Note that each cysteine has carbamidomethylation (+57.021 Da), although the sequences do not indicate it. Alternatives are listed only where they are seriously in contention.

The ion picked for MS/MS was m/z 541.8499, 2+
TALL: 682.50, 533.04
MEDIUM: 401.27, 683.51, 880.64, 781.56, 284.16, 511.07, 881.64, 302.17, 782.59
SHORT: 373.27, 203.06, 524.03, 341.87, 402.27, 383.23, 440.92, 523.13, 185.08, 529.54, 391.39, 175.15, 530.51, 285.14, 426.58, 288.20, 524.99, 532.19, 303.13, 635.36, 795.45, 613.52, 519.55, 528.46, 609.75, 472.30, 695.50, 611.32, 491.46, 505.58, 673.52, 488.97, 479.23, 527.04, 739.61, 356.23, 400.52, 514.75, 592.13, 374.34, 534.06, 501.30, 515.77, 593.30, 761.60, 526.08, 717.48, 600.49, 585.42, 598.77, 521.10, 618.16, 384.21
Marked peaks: 682.50 -> y6, 533.04 -> precursor-H2O^2, 401.27 -> y3 or b4, 683.51 -> y6 13C, 880.64 -> y8, 781.56 -> y7, 284.16 -> b3-H2O, 881.64 -> y8 13C, 302.17 -> b3, 782.59 -> y7 13C, 373.27 -> a4, 203.06 -> b2, 341.87 -> y6^2, 383.23 -> b4-H2O, 440.92 -> y8^2, 185.08 -> b2-H2O, 391.39 -> y7^2, 288.20 -> y2, 795.45 -> b8, 384.21 -> b4-H2O 13C
Shortlist:
  TTVVPLALLR, probability 0.99
Mods: none
Theoretical neutral mass: 1081.6859 Da
Error: -0.6 ppm
Intensity explained: 80%
Bonds covered: 4 of 9
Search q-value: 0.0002

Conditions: Organism of origin: Chlamydomonas reinhardtii. Experimental condition: run type: fraction series; strain: UTEX 2337 (cell wall-less); material: whole cells; extract: nuclear extract (CelLytic PN kit); method: size exclusion fractionation (BioSep-SEC-s4000), Orbitrap Fusion; fraction: 27. Cleaved with trypsin. Fragment tolerance: 0.5 m/z.